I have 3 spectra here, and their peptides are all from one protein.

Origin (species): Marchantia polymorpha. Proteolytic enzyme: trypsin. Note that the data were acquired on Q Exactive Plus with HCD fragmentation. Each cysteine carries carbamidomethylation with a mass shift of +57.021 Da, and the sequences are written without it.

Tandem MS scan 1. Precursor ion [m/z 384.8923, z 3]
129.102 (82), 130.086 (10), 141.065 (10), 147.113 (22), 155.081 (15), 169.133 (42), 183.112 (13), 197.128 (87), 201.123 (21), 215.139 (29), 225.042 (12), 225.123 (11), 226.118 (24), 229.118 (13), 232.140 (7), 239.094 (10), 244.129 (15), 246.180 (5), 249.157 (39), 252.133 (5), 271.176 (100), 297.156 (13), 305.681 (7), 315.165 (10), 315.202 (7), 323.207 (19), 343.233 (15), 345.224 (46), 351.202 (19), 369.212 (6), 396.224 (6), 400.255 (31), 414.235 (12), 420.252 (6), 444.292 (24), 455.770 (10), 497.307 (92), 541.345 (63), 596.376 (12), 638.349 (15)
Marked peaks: 147.113: y1; 246.180: y2; 343.233: y3; 400.255: y4; 497.307: y5; 249.157: y5++; 596.376: y6; 420.252: y8++; 455.770: y9++; 129.102: y1-H2O; 130.086: y1-NH3; 225.123: b2-H2O; 638.349: b6-H2O; 215.139: a2; 252.133: int(PGP); 315.165: int(ADK); 351.202: int(VPGP); 414.235: int(ADKV)
First choice: ELADKVPGPVK (prob. 99%)

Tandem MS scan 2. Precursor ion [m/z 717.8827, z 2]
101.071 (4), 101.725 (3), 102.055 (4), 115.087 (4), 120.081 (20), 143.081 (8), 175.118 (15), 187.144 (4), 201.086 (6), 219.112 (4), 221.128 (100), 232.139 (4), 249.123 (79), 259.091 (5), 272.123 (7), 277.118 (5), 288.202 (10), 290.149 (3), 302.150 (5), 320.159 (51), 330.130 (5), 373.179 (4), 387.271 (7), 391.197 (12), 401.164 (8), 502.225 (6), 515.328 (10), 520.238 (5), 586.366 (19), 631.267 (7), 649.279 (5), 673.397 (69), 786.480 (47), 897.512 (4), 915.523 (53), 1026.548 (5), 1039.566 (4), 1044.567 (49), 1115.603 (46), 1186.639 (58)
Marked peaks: 175.118: y1; 288.202: y2; 387.271: y3; 515.328: y4; 586.366: y5; 673.397: y6; 786.480: y7; 915.523: y8; 1044.567: y9; 1115.603: y10; 1186.639: y11; 249.123: b2; 320.159: b3; 391.197: b4; 520.238: b5; 649.279: b6; 897.512: y8-H2O; 1026.548: y9-H2O; 302.150: b3-H2O; 502.225: b5-H2O; 631.267: b6-H2O; 221.128: a2; 115.087: int(AA-CO); 143.081: int(AA); 201.086: int(AE); 219.112: int(FA); 259.091: int(EE); 272.123: int(AAE); 290.149: int(FAA); 330.130: int(AEE); 401.164: int(AAEE); 101.071: imm. Q; 102.055: imm. E; 120.081: imm. F
First choice: TFAAEEISAQVLR (prob. 99%)

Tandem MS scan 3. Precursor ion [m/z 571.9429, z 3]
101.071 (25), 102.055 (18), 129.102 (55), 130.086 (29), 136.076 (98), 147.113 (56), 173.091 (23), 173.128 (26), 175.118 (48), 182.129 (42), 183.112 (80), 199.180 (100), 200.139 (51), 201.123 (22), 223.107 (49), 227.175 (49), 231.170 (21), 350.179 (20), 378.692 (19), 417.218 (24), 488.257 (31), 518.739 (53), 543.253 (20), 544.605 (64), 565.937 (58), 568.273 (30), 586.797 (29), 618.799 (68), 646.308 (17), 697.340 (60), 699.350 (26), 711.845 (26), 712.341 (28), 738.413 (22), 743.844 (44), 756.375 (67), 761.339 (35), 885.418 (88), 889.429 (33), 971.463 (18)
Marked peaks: 147.113: y1; 646.308: y6; 761.339: y7; 889.429: y8; 518.739: y9++; 568.273: y10++; 618.799: y11++; 743.844: y13++; 129.102: y1-H2O; 130.086: y1-NH3; 586.797: y11-CH4SO++; 711.845: y13-CH4SO++; 101.071: a1; 200.139: a2; 565.937: precursor-H2O+++; 136.076: imm. Y; 712.341: y13-CH4SO++ iso1
First choice: QVSYTVM[Oxidation]KDDNGNVK (prob. 99%)

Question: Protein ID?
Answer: Uncharacterized protein (AXG93_1616s1000, A0A176WR98).

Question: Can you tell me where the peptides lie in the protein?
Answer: QVSYTVMKDDNGNVK (160-174), TFAAEEISAQVLR (183-195), ELADKVPGPVK (621-631).

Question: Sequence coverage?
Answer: The sequence coverage is 39 of 710 residues, equal to 5%.